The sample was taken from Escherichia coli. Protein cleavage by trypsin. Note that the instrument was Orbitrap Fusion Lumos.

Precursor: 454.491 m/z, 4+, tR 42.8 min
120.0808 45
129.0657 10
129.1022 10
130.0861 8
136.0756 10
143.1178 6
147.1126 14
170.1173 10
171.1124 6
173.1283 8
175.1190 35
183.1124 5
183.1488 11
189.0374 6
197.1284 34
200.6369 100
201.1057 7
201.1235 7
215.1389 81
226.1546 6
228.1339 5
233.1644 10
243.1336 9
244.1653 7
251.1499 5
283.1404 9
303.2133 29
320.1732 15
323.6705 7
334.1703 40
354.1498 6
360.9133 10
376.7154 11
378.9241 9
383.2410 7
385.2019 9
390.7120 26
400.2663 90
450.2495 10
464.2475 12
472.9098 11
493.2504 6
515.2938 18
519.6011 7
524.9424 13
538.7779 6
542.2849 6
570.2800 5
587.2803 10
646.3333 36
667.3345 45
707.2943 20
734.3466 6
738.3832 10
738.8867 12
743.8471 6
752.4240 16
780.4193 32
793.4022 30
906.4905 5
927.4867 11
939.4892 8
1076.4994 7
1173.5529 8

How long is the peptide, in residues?
The peptide has 15 residues.

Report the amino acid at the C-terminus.
Arginine [R].

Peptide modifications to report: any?
No, none.

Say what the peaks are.
175.1190: y_1
303.2133: y_2
400.2663: y_3
200.6369: y_3++
515.2938: y_4
646.3333: y_5
323.6705: y_5++
793.4022: y_6
906.4905: y_7
738.3832: y_12++
524.9424: y_13+++
243.1336: b_2
383.2410: y_3-NH3
215.1389: a_2
226.1546: int(PK)
283.1404: int(PGQ)
385.2019: int(PMR)
667.3345: int(PMRPGQ)
120.0808: imm. F
738.8867: y_12++ iso1

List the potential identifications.
EIPMRPGQLFMDPKR [0.99]

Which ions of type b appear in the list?
b2.

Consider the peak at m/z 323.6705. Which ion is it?
m/z 323.6705 is identified as y_5++, representing the last 5 residues (MDPKR), charge 2+.

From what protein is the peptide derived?
Glutamate decarboxylase alpha (gadA, P58228), residues 179 to 193; the same sequence is also encoded elsewhere (other genes: 1).